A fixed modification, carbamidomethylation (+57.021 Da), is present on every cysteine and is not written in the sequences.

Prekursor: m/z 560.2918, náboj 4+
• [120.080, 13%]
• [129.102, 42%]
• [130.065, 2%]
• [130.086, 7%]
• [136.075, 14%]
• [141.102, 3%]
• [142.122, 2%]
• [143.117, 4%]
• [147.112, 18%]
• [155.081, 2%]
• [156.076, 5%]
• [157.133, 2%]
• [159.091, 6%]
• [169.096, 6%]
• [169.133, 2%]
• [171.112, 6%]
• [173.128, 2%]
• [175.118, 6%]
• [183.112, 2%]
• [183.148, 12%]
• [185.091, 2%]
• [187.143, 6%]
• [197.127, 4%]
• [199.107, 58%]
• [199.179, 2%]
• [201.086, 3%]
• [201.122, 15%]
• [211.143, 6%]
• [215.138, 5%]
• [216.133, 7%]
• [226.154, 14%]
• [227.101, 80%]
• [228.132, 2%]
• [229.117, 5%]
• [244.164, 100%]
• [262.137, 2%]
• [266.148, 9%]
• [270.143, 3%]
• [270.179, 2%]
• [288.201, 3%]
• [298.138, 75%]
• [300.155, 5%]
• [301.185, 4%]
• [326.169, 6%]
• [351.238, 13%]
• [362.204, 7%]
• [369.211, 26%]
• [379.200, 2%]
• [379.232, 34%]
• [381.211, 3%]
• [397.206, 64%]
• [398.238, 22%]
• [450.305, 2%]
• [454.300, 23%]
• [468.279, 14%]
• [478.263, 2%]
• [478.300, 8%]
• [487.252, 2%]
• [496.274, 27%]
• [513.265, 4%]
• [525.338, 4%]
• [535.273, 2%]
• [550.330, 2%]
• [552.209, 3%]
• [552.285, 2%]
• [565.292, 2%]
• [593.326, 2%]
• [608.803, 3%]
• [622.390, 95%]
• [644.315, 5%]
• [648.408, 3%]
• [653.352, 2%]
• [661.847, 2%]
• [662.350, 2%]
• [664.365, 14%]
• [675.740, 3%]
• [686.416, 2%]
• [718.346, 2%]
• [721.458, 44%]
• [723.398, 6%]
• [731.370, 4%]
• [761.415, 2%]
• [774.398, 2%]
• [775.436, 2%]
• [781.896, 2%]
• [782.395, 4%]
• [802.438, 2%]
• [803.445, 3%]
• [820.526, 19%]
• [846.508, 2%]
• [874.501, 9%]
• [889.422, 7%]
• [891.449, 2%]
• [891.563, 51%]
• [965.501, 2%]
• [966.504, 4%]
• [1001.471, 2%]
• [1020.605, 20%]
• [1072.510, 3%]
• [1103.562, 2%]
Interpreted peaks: 147.112 (y1 +K); 301.185 (y3 +PG); 398.238 (y4 +P); 513.265 (y5 +D); 723.398 (y7 +PI); 362.204 (y7++); 216.133 (b2 +SK); 535.273 (b10++); 608.803 (b11++ +F); 644.315 (b12++ +A); 129.102 (y1-H2O); 130.086 (y1-NH3); 381.211 (y4-NH3); 199.107 (b2-NH3); 120.080 (imm(F))
Putative IDs:
  SKPSKPSEPMFALDPIDPPGK: 0.85
Mods: none; Error: -0.9 ppm; Explained intensity: 17%; From protein: Titin (Ttn, A2ASS6); Position in protein: 23131-23151; Taxon: Mus musculus; Precursor neutral mass: 2237.138 Da

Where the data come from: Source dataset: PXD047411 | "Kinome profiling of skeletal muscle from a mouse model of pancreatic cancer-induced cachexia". Organism(s): Mus musculus. The study examines how pancreatic cancer-induced cachexia changes the active kinome of skeletal muscle. Mice received orthotopic pancreatic cancer cells or a sham surgery. Quadriceps muscle was collected when tumour-bearing mice showed cachexia and was profiled by kinase inhibitor bead enrichment and LC-MS/MS. Conditions of this sample: strain: C57BL/6J; material: quadriceps muscle; extract: multiplexed kinase inhibitor bead enrichment. Protease: trypsin. The instrument was Q Exactive HF, and the fragmentation method was HCD.